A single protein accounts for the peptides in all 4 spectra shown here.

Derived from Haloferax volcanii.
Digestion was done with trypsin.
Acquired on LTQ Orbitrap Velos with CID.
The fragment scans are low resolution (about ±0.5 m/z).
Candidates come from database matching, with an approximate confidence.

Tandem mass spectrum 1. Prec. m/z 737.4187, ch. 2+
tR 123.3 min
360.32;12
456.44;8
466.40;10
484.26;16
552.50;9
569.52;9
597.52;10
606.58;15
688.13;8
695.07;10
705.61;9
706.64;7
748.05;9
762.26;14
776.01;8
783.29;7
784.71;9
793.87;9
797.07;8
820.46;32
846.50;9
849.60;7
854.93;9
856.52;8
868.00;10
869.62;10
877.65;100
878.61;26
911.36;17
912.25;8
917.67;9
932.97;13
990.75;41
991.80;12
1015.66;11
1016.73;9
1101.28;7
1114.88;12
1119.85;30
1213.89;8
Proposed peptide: AGILEIGDVFVVNK
How sure: 99%
Lower-ranked matches: -
Matched peaks:
mz,ion
360.32,y(3)
456.44,a(5)
466.40,b(5)-H2O
484.26,b(5)
569.52,a(6)
597.52,b(6)
606.58,y(5)
705.61,y(6)
820.46,y(7)
877.65,y(8)
878.61,y(8) 13C
990.75,y(9)
991.80,y(9) 13C
1015.66,b(10)
1016.73,b(10) 13C
1114.88,b(11)
1119.85,y(10)
1213.89,b(12)

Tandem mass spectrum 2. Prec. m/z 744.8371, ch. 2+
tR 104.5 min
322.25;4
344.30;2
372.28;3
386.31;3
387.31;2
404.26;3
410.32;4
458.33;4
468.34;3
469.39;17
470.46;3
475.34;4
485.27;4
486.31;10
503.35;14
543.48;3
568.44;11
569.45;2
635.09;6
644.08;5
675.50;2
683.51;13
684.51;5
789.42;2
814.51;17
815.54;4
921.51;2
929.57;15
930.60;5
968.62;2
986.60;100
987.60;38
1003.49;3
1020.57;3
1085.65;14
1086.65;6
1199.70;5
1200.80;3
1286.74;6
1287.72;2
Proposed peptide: MASNVGDMDVFFR
How sure: 99%
Lower-ranked matches: -
Matched peaks:
mz,ion
322.25,y(2)
386.31,b(4)-H2O
404.26,b(4)
469.39,y(3)
470.46,y(3) 13C
475.34,a(5)
485.27,b(5)-H2O
486.31,b(5)-NH3
503.35,b(5)
568.44,y(4)
569.45,y(4) 13C
644.08,y(11)++
675.50,b(7)
683.51,y(5)
684.51,y(5) 13C
789.42,b(8)-NH3
814.51,y(6)
815.54,y(6) 13C
921.51,b(9)
929.57,y(7)
930.60,y(7) 13C
968.62,y(8)-H2O
986.60,y(8)
987.60,y(8) 13C
1003.49,b(10)-NH3
1020.57,b(10)
1085.65,y(9)
1086.65,y(9) 13C
1199.70,y(10)
1200.80,y(10) 13C
1286.74,y(11)
1287.72,y(11) 13C

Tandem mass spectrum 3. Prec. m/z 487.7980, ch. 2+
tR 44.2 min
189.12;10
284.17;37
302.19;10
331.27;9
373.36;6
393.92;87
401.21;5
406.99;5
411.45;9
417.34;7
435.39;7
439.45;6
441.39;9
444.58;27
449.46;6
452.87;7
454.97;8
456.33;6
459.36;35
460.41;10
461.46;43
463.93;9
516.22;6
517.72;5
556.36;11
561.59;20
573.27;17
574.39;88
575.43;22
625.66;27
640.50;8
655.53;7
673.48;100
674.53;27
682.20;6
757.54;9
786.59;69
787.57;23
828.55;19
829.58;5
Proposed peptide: STLVDKLAK
How sure: 99%
Lower-ranked matches: -
Matched peaks:
mz,ion
189.12,b(2)
284.17,b(3)-H2O
302.19,b(3)
331.27,y(3)
373.36,a(4)
393.92,y(7)++
401.21,b(4)
435.39,y(8)-H2O++
441.39,y(4)-H2O
444.58,y(8)++
459.36,y(4)
460.41,y(4) 13C
516.22,b(5)
556.36,y(5)-H2O
574.39,y(5)
575.43,y(5) 13C
655.53,y(6)-H2O
673.48,y(6)
674.53,y(6) 13C
757.54,b(7)
786.59,y(7)
787.57,y(7) 13C
828.55,b(8)
829.58,b(8) 13C

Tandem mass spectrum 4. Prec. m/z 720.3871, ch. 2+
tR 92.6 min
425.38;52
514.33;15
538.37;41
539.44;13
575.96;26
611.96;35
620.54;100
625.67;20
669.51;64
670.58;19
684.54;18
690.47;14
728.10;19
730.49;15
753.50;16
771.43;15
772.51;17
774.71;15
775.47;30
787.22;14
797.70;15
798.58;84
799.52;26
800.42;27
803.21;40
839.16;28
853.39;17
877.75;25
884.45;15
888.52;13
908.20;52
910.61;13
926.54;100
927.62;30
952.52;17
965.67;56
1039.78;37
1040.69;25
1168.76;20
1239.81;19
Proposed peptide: TVAELQEMIHLR
How sure: 99%
Lower-ranked matches: -
Matched peaks:
mz,ion
425.38,y(3)
514.33,b(5)
538.37,y(4)
539.44,y(4) 13C
575.96,y(9)-H2O++
620.54,y(10)++
669.51,y(5)
670.58,y(5) 13C
753.50,b(7)-H2O
771.43,b(7)
798.58,y(6)
799.52,y(6) 13C
884.45,b(8)-H2O
926.54,y(7)
927.62,y(7) 13C
1039.78,y(8)
1040.69,y(8) 13C
1168.76,y(9)
1239.81,y(10)

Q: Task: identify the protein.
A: Methylmalonyl Co-A mutase-associated GTPase MeaB (meaB, A0A558G8S4).

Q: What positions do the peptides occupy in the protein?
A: STLVDKLAK (63-71), MASNVGDMDVFFR (103-115), AGILEIGDVFVVNK (183-196), TVAELQEMIHLR (205-216).

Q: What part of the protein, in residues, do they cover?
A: Out of 370 residues, 48; that is 13%.